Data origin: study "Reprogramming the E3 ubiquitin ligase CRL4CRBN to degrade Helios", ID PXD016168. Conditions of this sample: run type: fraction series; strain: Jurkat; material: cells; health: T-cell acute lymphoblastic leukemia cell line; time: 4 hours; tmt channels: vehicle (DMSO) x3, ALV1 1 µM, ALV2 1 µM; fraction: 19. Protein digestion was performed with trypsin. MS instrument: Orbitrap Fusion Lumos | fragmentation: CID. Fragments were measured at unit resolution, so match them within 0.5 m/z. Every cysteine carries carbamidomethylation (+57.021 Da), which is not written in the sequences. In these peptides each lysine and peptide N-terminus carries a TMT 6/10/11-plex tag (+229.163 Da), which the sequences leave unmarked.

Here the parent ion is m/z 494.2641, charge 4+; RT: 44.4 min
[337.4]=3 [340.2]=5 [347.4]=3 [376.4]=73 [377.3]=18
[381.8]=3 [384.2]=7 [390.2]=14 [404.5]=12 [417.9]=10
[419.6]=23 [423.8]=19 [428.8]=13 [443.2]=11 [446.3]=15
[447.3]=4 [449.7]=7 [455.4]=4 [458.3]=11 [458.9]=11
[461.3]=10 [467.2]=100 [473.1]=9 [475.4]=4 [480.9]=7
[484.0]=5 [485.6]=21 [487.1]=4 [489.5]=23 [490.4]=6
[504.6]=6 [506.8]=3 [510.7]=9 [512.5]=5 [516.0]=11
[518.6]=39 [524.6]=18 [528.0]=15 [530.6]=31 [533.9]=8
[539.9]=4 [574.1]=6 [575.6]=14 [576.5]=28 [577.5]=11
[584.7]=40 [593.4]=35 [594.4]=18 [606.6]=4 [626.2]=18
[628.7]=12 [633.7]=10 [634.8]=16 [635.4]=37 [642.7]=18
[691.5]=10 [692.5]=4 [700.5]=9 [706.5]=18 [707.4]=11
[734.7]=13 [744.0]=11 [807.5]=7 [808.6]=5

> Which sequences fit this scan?
SEFITHDSHDSIK - very high

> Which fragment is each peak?
376.4	y(1)
489.5	y(2)
576.5	y(3)
691.5	y(4)
458.3	y(6)++
516.0	y(7)++
584.7	y(8)++
634.8	y(9)++
446.3	b(2)
593.4	b(3)
706.5	b(4)
807.5	b(5)
473.1	b(6)++
530.6	b(7)++
574.1	b(8)++
467.2	b(10)+++
377.3	y(1) 13C
447.3	b(2) 13C
490.4	y(2) 13C
577.5	y(3) 13C
594.4	b(3) 13C
692.5	y(4) 13C

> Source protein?
Histone-lysine N-methyltransferase SETD2 (SETD2, Q9BYW2), residues 638 to 650.

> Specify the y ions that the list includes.
y1, y2, y3, y4, y6, y7, y8 and y9.

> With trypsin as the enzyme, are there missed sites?
There are none.

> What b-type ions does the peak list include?
b2, b3, b4, b5, b6, b7, b8 and b10.